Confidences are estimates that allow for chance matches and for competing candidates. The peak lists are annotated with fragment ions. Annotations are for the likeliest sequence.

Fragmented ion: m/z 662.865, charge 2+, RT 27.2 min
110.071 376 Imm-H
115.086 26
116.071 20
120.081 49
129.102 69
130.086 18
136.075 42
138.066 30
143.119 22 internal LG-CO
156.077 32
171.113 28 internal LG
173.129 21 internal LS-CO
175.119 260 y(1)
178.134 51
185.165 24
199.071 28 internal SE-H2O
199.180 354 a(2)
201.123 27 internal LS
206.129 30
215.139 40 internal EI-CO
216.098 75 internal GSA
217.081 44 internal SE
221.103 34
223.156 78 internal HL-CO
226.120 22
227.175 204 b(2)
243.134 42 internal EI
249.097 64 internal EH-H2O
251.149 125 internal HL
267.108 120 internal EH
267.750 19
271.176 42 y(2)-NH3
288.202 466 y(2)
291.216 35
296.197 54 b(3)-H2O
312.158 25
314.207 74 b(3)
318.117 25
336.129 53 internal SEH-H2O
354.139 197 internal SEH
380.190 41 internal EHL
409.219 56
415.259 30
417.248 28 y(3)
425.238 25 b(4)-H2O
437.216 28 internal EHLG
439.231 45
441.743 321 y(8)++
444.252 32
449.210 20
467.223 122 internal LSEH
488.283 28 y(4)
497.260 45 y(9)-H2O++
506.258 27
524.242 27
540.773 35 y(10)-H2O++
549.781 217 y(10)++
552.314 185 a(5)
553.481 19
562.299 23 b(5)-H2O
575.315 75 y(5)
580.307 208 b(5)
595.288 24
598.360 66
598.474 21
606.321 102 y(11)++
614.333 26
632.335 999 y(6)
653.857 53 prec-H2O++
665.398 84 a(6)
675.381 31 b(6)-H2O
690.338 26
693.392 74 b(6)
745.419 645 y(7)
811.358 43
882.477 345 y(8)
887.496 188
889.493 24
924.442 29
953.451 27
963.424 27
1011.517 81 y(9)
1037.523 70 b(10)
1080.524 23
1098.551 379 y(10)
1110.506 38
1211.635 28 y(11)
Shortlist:
* LLSEHLGSAEIR [high, 99%]
Mods: none; Formula: C57H97N17O19; Calculated monoisotopic mass: 1323.7147 Da; Intensity explained: 84%; Bond coverage: 11 of 11; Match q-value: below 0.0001; Residues the ladder does not order: none

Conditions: Digestion of the proteins employed trypsin. Precursors were fragmented using HCD; instrument: Q Exactive.